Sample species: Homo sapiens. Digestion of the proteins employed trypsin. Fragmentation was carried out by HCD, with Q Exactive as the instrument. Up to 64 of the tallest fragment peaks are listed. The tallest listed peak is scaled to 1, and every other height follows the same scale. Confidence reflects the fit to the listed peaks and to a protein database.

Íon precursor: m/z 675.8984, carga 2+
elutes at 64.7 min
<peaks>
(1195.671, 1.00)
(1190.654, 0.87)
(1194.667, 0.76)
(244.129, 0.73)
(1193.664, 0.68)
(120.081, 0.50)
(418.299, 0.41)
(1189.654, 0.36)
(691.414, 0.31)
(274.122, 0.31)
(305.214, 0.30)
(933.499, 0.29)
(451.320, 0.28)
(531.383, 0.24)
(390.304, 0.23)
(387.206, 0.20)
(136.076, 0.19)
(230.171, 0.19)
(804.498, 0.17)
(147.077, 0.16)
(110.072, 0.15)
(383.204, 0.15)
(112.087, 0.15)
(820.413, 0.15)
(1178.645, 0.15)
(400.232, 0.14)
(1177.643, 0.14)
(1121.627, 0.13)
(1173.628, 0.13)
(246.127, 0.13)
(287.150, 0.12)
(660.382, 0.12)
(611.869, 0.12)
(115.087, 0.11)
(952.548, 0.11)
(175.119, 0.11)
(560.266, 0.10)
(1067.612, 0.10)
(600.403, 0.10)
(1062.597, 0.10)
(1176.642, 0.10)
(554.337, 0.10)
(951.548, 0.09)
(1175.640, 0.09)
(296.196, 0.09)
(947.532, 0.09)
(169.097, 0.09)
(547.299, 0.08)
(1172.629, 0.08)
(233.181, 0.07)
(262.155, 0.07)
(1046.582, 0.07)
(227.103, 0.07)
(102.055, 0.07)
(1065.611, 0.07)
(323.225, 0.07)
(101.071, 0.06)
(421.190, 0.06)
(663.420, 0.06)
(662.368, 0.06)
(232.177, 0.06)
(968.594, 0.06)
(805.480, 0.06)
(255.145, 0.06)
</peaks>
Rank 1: (+304.21)-ILC(+57.02)LFRPQ
Match confidence: 0.99
Elemental formula: C56[13C]7H104N14[15N]2O14S
Error: +0.6 ppm
Explained intensity: 38%
Bond coverage: 7 of 7
Protein's organism: Homo sapiens
Measured neutral mass: 1349.782 Da
Peptide ends: one end was not made by the enzyme
Fragment assignments:
<peaks>
(1195.671, 1.00) ?
(1190.654, 0.87) ?
(1194.667, 0.76) ?
(244.129, 0.73) y2
(1193.664, 0.68) ?
(120.081, 0.50) F immonium
(418.299, 0.41) b1
(1189.654, 0.36) ?
(691.414, 0.31) b3
(274.122, 0.31) ?
(305.214, 0.30) whole tag
(933.499, 0.29) y7
(451.320, 0.28) ?
(531.383, 0.24) b2
(390.304, 0.23) a1
(387.206, 0.20) int LC(+57.02)L
(136.076, 0.19) ?
(230.171, 0.19) ?
(804.498, 0.17) b4
(147.077, 0.16) y1
(110.072, 0.15) ?
(383.204, 0.15) y3-NH3
(112.087, 0.15) R-NH3 immonium
(820.413, 0.15) y6
(1178.645, 0.15) ?
(400.232, 0.14) y3
(1177.643, 0.14) ?
(1121.627, 0.13) ?
(1173.628, 0.13) ?
(246.127, 0.13) ?
(287.150, 0.12) ?
(660.382, 0.12) y5
(611.869, 0.12) ?
(115.087, 0.11) ?
(952.548, 0.11) ?
(175.119, 0.11) ?
(560.266, 0.10) ?
(1067.612, 0.10) ?
(600.403, 0.10) ?
(1062.597, 0.10) ?
(1176.642, 0.10) ?
(554.337, 0.10) b6 2+
(951.548, 0.09) ?
(1175.640, 0.09) ?
(296.196, 0.09) ?
(947.532, 0.09) ?
(169.097, 0.09) ?
(547.299, 0.08) y4
(1172.629, 0.08) ?
(233.181, 0.07) ?
(262.155, 0.07) ?
(1046.582, 0.07) ?
(227.103, 0.07) y2-NH3
(102.055, 0.07) ?
(1065.611, 0.07) ?
(323.225, 0.07) ?
(101.071, 0.06) Q immonium
(421.190, 0.06) int C(+57.02)LF
(663.420, 0.06) a3
(662.368, 0.06) ?
(232.177, 0.06) ?
(968.594, 0.06) ?
(805.480, 0.06) ?
(255.145, 0.06) ?
</peaks>